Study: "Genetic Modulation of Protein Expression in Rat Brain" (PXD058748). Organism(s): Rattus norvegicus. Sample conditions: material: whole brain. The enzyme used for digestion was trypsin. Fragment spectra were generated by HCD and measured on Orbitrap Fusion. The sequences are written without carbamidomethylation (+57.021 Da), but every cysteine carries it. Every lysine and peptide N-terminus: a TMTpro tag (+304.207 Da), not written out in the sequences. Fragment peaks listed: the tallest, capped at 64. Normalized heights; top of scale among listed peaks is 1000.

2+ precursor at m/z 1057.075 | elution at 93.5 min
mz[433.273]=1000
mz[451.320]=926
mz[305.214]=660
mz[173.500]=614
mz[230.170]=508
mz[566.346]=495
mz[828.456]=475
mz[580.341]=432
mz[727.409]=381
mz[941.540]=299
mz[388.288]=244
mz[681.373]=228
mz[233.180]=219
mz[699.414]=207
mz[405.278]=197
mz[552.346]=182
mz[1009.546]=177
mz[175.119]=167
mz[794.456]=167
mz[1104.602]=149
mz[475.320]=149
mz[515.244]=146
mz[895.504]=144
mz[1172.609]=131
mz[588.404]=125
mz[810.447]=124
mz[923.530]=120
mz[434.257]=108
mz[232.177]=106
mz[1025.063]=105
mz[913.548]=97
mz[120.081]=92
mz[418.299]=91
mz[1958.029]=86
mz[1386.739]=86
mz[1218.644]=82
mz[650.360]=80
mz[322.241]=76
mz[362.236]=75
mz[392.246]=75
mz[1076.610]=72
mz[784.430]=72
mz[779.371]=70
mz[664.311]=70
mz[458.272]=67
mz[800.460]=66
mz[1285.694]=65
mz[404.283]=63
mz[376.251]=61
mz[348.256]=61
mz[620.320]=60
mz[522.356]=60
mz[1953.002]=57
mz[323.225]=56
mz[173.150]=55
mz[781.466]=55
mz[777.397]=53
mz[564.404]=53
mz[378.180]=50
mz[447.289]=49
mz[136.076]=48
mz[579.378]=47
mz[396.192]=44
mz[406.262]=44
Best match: QFFTLYNTLDDK
Match confidence: high
Lower-ranked matches: n/a
Mods: only the fixed ones
Calculated monoisotopic mass: 2112.1389 Da
Matched intensity: 64%
Neutral mass: 2112.135 Da
Order not shown by the fragments: none
Fragment matches: y1 451.320, y2 566.346, y3 681.373, y4 794.456, y5 895.504, y6 1009.546, y7 1172.609, y8 1285.694, y9 1386.739, b1 433.273, b2 580.341, b3 727.409, b4 828.456, b5 941.540, b6 1104.602, b7 1218.644, b4-H2O 810.447, b5-H2O 923.530, a1 405.278, a2 552.346, a3 699.414, a4 800.460, a5 913.548, a6 1076.610, internal FFT-H2O 378.180, internal FFT 396.192, Imm-F 120.081, Imm-Y 136.076, tag ion 305.214